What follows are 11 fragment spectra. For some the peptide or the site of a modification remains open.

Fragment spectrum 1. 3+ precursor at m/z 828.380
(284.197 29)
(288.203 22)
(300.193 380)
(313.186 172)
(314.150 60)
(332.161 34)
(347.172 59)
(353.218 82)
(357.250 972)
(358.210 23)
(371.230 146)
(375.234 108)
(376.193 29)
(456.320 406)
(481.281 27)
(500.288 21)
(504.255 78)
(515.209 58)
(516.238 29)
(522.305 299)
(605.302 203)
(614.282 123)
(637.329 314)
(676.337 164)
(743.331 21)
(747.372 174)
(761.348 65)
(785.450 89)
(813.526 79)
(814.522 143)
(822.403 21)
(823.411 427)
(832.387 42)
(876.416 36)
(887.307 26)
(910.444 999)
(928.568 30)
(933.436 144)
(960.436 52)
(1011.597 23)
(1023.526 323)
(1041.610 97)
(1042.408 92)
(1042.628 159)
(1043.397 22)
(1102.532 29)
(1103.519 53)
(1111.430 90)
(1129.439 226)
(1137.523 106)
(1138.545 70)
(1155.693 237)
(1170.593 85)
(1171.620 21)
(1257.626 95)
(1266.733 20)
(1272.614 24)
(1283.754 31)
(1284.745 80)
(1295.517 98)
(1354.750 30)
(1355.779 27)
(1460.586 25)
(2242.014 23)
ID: IEYHAD(-h2o)DTDSPSFLSWDFSLR
Chance of being right: 25%
Also possible: IEYHADD(-h2o)TDSPSFLSWDFSLR, 25%; IEYHADDTD(-h2o)SPSFLSWDFSLR, 25%; another sequence or form, 25%
The doubt is over which residue is modified.
Neutral mass: 2482.118 Da
Matched peaks (top candidate):
288.203 y(2)
314.150 int. PSF-H2O
332.161 int. PSF
358.210 y(3)-NH3
375.234 y(3)
522.305 y(4)
637.329 y(5)
823.411 y(6)
910.444 y(7)
1023.526 y(8)
1042.408 b(9)
1111.430 b(10)-H2O
1129.439 b(10)
1170.593 y(9)
1257.626 y(10)
1295.517 b(12)-H2O
1460.586 b(13)

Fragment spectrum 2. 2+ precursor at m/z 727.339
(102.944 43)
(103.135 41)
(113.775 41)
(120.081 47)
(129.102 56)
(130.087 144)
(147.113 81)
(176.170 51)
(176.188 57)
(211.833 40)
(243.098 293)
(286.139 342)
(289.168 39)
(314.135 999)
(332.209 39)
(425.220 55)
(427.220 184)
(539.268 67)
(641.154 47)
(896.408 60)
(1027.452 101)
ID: (fo)-VDALMDEINFMK
Chance of being right: 90%
Bond coverage: 7 of 11
Species: Homo sapiens
Neutral mass: 1452.663 Da
Matched peaks:
120.081 Imm-F
129.102 y(1)-H2O
130.087 y(1)-NH3
147.113 y(1)
243.098 b(2)
286.139 a(3)
314.135 b(3)
425.220 y(3)
427.220 b(4)
539.268 y(4)
896.408 y(7)
1027.452 y(8)

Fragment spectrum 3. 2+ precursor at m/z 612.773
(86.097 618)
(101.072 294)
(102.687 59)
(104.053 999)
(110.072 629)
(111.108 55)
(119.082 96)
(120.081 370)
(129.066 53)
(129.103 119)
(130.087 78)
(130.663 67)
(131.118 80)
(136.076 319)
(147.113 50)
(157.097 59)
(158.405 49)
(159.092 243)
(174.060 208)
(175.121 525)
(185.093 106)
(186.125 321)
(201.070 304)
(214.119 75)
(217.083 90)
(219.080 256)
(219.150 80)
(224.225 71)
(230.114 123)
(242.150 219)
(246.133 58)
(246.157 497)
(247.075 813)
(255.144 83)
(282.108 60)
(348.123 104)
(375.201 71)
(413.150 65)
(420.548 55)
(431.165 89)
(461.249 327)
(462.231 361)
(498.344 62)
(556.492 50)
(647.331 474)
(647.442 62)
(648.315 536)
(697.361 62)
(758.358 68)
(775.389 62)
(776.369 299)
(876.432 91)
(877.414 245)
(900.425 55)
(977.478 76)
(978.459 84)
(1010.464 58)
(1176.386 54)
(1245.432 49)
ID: MDTTQWSQ(deam)AR
Chance of being right: 80%
Also possible: MDTTQ(deam)WSQAR, 5%; another sequence or form, 15%
The doubt is over which residue is modified.
Species: Sordaria macrospora
Neutral mass: 1223.531 Da
Matched peaks (top candidate):
101.072 Imm-Q
104.053 Imm-M
159.092 Imm-W
175.121 y(1)
217.083 int. DT
219.080 a(2)
230.114 int. TQ
246.157 y(2)
247.075 b(2)
348.123 b(3)
375.201 y(3)
431.165 b(4)-H2O
462.231 y(4)
648.315 y(5)
758.358 y(6)-H2O
776.369 y(6)
877.414 y(7)
978.459 y(8)

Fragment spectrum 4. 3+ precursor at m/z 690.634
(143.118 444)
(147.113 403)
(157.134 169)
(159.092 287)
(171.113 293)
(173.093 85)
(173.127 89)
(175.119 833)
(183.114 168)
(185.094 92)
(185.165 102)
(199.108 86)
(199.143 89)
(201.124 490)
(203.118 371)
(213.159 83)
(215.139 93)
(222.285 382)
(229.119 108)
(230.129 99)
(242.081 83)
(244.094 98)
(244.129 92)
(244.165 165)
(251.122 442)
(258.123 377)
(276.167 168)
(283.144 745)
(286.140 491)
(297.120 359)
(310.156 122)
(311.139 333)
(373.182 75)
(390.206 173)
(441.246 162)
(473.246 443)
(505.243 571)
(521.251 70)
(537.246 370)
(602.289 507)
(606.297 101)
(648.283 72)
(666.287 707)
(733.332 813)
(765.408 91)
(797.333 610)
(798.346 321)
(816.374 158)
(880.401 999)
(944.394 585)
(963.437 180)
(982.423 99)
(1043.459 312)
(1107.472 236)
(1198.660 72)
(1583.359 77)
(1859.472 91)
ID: LDKDTNEFYFMEM(ox)NTR
Chance of being right: 99%
Bond coverage: 10 of 15
Species: Sordaria macrospora
Neutral mass: 2068.880 Da
Matched peaks:
175.119 y(1)
201.124 a(2)
229.119 b(2)
276.167 y(2)
373.182 y(3)-NH3
390.206 y(3)
473.246 y(4)-CH4SO
537.246 y(4)
602.289 y(5)-CH4SO
648.283 y(5)-H2O
666.287 y(5)
733.332 y(6)-CH4SO
797.333 y(6)
816.374 b(7)
880.401 y(7)-CH4SO
944.394 y(7)
963.437 b(8)
1043.459 y(8)-CH4SO
1107.472 y(8)

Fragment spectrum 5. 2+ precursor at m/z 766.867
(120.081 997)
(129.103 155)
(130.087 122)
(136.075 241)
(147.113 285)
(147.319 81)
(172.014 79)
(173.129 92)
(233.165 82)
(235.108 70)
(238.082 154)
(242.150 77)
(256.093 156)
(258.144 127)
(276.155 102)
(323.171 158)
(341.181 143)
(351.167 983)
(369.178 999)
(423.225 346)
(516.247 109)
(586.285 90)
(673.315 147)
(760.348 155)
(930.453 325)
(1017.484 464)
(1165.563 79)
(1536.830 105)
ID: AN(-nh3)SLFSGLSSYFEK
Chance of being right: 70%
Also possible: another sequence or form, 30%
Neutral mass: 1531.719 Da
Matched peaks:
120.081 Imm-F
129.103 y(1)-H2O
130.087 y(1)-NH3
136.075 Imm-Y
147.113 y(1)
235.108 int. FS
238.082 b(3)-H2O
256.093 b(3)
258.144 y(2)-H2O
276.155 y(2)
341.181 a(4)
351.167 b(4)-H2O
369.178 b(4)
423.225 y(3)
516.247 b(5)
586.285 y(4)
673.315 y(5)
760.348 y(6)
930.453 y(8)
1017.484 y(9)

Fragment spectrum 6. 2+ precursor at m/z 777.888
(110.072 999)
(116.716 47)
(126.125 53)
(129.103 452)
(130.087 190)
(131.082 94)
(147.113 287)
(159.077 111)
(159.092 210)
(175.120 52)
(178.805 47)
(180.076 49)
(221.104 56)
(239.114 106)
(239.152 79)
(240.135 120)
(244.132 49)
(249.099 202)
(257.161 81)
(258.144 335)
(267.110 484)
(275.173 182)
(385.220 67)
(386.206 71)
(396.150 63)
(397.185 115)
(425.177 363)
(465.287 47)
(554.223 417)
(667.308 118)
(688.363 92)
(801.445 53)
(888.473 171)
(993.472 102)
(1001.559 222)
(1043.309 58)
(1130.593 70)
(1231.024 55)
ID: SAEHELSLGS(fo)LQQK
Chance of being right: 85%
Also possible: another sequence or form, 15%
Bond coverage: 8 of 13
Species: Sordaria macrospora
Neutral mass: 1553.761 Da
Matched peaks:
110.072 Imm-H
129.103 y(1)-H2O
130.087 y(1)-NH3
131.082 a(2)
147.113 y(1)
159.077 b(2)
239.114 int. EH-CO
249.099 int. EH-H2O
257.161 y(2)-H2O
258.144 y(2)-NH3
267.110 int. EH
275.173 y(2)
385.220 y(3)-H2O
386.206 y(3)-NH3
396.150 int. EHE
397.185 a(4)
425.177 b(4)
554.223 b(5)
667.308 b(6)
688.363 y(6)
801.445 y(7)
888.473 y(8)
1001.559 y(9)
1130.593 y(10)

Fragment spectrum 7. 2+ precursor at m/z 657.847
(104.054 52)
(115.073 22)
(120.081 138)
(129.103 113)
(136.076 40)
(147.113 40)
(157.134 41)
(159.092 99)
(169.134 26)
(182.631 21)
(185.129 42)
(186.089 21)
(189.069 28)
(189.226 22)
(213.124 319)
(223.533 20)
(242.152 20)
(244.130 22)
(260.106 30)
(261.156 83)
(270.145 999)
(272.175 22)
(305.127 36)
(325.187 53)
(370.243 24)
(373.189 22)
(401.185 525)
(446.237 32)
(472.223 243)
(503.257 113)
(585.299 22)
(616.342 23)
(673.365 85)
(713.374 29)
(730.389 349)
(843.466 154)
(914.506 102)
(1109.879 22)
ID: (fo)-LAGMALGGLGGQNK
Chance of being right: 90%
Bond coverage: 11 of 13
Species: Sordaria macrospora
Neutral mass: 1313.679 Da
Matched peaks:
104.054 Imm-M
129.103 y(1)-H2O
147.113 y(1)
185.129 a(2)
186.089 int. GQ
189.069 int. GM
213.124 b(2)
242.152 a(3)
244.130 y(2)-NH3
260.106 int. AGM
261.156 y(2)
270.145 b(3)
373.189 a(4)
401.185 b(4)
446.237 y(4)
472.223 b(5)
503.257 y(5)
585.299 b(6)
616.342 y(6)
673.365 y(7)
730.389 y(8)
843.466 y(9)
914.506 y(10)

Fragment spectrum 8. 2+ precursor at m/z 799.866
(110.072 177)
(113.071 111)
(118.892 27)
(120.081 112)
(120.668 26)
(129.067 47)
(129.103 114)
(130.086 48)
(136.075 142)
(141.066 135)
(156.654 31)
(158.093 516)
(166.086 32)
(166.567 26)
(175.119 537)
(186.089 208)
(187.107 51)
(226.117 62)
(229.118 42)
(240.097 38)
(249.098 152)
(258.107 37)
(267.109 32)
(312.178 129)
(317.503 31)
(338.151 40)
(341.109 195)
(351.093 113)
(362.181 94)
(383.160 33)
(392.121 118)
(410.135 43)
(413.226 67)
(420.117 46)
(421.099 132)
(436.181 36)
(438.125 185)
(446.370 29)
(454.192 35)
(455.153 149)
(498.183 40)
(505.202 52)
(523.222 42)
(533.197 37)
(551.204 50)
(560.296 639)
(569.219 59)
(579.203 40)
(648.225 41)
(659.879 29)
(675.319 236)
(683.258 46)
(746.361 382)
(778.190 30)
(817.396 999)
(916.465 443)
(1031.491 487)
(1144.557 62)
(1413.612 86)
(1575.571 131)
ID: NADGD(-h2o)LDVAADFTHR
Chance of being right: 75%
Also possible: NAD(-h2o)GDLDVAADFTHR, 15%
The doubt is over which residue is modified.
Species: Sordaria macrospora
Neutral mass: 1597.717 Da
Matched peaks (top candidate):
110.072 Imm-H
120.081 Imm-F
158.093 a(2)
175.119 y(1)
186.089 b(2)
229.118 int. LD
258.107 int. AAD
312.178 y(2)
341.109 b(4)-NH3
413.226 y(3)
438.125 b(5)-NH3
455.153 b(5)
551.204 b(6)-NH3
560.296 y(4)
675.319 y(5)
683.258 b(7)
746.361 y(6)
817.396 y(7)
916.465 y(8)
1031.491 y(9)

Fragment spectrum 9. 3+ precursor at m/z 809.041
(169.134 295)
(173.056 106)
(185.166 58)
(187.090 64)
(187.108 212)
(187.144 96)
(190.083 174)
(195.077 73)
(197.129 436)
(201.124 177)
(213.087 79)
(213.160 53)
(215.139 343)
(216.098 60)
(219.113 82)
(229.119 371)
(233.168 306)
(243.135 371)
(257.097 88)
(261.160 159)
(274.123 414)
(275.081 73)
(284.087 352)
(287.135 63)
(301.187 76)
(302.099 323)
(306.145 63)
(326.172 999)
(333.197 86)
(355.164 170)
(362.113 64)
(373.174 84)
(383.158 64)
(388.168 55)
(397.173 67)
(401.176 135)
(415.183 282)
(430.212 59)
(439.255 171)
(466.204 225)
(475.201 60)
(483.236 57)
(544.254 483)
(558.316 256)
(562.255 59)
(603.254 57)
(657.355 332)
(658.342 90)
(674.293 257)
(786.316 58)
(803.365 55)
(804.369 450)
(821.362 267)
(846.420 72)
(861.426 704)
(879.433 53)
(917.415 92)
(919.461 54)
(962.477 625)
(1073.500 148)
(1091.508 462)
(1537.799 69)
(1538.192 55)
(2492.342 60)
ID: unidentified
Neutral mass: 2424.101 Da

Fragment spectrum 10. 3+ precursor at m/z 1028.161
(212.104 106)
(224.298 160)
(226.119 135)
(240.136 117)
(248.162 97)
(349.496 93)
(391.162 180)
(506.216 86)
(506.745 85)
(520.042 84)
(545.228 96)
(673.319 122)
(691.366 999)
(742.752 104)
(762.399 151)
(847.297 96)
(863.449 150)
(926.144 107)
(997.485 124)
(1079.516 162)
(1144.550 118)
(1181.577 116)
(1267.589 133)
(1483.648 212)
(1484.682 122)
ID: KEGDDKPQVFENIVSESTS(fo)TTAPTSSATK
Chance of being right: 20%
Also possible: KEGDDKPQVFENIVSESTST(fo)TAPTSSATK, 10%; another sequence or form, 70%
The doubt is over which residue is modified.
Neutral mass: 3081.461 Da
Matched peaks (top candidate):
226.119 int. PQ
240.136 b(2)-H2O
248.162 y(2)
391.162 int. FEN
545.228 b(5)
673.319 b(6)
691.366 y(7)
762.399 y(8)
863.449 y(9)
997.485 b(9)
1079.516 y(11)
1144.550 b(10)
1267.589 y(13)
1483.648 y(15)

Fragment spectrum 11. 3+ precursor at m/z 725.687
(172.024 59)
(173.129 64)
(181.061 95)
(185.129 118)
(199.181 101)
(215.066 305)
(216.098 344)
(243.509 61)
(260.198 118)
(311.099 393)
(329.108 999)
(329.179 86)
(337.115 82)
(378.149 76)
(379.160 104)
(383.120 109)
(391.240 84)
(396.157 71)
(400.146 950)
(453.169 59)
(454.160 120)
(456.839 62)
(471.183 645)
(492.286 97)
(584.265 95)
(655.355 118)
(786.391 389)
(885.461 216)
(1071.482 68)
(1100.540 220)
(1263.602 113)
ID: (fo)-DANAALLSQYSQVMYTMLK
Chance of being right: 85%
Also possible: another sequence or form, 15%
Bond coverage: 13 of 18
Species: Sordaria macrospora
Neutral mass: 2174.039 Da
Matched peaks:
185.129 int. AL
215.066 b(2)
216.098 int. SQ
260.198 y(2)
311.099 b(3)-H2O
329.108 b(3)
329.179 int. LSQ
378.149 int. MYT-H2O
379.160 int. SQY
383.120 b(4)-NH3
391.240 y(3)
396.157 int. MYT
400.146 b(4)
453.169 b(5)-H2O
454.160 b(5)-NH3
471.183 b(5)
492.286 y(4)
584.265 b(6)
655.355 y(5)
786.391 y(6)
885.461 y(7)
1100.540 y(9)
1263.602 y(10)

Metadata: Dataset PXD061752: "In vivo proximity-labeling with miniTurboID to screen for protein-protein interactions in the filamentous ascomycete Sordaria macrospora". Organism(s): Sordaria macrospora. Proximity labeling (BioID) with a smaller miniTurboID biotin ligase was tested in the filamentous fungus Sordaria macrospora, using the STRIPAK interactor SCI1 as bait. Strains expressing SCI1-TurboID, SCI1-miniTurboID (complementing a sci1 deletion) or free TurboID (control) were grown in three biological replicates, and biotinylated proteins were enriched and identified by label-free LC-MS. The sample was digested using trypsin. Data acquired on Q Exactive HF. These are deconvoluted peaks, so an ion of higher charge, the precursor included, can appear at its 1+ m/z.